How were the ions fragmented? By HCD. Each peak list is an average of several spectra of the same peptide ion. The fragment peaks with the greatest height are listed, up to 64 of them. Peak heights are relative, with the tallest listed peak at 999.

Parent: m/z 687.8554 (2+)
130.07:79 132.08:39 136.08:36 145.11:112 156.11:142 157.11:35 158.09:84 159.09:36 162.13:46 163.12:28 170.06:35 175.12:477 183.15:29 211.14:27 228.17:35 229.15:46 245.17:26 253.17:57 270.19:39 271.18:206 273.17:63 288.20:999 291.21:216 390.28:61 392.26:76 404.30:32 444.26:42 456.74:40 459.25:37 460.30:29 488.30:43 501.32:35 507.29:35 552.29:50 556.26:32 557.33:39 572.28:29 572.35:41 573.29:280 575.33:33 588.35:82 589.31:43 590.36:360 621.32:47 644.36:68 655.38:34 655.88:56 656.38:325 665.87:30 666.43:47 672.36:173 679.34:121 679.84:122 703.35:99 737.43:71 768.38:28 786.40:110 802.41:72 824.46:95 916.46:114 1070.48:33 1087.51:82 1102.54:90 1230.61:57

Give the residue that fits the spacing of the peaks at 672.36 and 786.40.
Delta = 114.04; match: asparagine (N) (residue mass 114.04).

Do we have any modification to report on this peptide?
Yes, this peptide has an iTRAQ 4-plex tag on the N-terminus.

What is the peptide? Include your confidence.
1) [iTRAQ4plex]-QWNVNWDIR (99%)

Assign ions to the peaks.
175.12: y1
288.20: y2
589.31: y4
703.35: y5
802.41: y6
916.46: y7
1102.54: y8
273.17: b1
459.25: b2
573.29: b3
672.36: b4
786.40: b5
1087.51: b7
157.11: y1-H2O
158.09: y1-NH3
270.19: y2-H2O
271.18: y2-NH3
572.28: y4-NH3
556.26: b3-NH3
768.38: b5-H2O
1070.48: b7-NH3
245.17: a1
644.36: a4
679.34: prec-NH3^2
159.09: immonium W
145.11: tag ion
679.84: prec-NH3^2 isotope

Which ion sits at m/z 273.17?
The peak at m/z 273.17 is assigned to b1, which represents the first residue (Q), charge 1+.

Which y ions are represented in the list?
y1, y2, y4, y5, y6, y7 and y8.

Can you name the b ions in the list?
b1, b2, b3, b4, b5 and b7.